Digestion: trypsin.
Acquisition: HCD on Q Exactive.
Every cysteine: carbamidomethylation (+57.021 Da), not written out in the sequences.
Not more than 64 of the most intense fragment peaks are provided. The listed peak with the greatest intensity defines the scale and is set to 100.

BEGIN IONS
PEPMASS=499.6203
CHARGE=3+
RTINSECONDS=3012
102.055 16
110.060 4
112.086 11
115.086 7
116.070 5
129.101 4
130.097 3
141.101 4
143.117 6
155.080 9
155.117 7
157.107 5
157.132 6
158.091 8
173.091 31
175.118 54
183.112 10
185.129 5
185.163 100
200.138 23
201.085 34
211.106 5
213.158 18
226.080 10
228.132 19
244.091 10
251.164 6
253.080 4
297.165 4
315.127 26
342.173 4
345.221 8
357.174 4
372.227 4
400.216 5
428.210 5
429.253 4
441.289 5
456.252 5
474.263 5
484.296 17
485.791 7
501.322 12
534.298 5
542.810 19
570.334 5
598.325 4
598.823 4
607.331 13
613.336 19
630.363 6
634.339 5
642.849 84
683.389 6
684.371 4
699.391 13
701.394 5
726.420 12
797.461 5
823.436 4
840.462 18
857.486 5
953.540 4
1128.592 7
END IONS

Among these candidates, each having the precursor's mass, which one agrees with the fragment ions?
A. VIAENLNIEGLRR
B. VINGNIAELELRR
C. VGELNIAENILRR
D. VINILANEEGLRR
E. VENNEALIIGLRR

Candidate A. Count of matched b and y ions: 12 for A, 4 for B, 2 for C, 7 for D and 4 for E.

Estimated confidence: secure, 99%
Explained peaks: y1 at 175.12, y4 at 501.32, y4^2 at 251.16, y5 at 630.36, y6^2 at 372.23, y7 at 857.49, y8^2 at 485.79, y9^2 at 542.81, y10^2 at 607.33, y11^2 at 642.85, y12^2 at 699.39, b2 at 213.16, y1-H2O at 157.11, y1-NH3 at 158.09, y4-NH3 at 484.30, y5-NH3 at 613.34, y6-NH3 at 726.42, y7-NH3 at 840.46, y8-NH3 at 953.54, y9-NH3^2 at 534.30, y10-H2O^2 at 598.33, y10-NH3^2 at 598.82, y11-NH3^2 at 634.34, a2 at 185.16, internal IA-CO at 157.13, internal AE-CO at 173.09, internal IA at 185.13, internal NL-CO at 200.14, internal AE at 201.09, internal EN-H2O at 226.08, internal NL at 228.13, internal EN at 244.09, internal AEN at 315.13, internal NLN at 342.17, internal ENL at 357.17, internal IAEN at 428.21, internal EGLR at 456.25, immonium E at 102.06, immonium R-NH3 at 112.09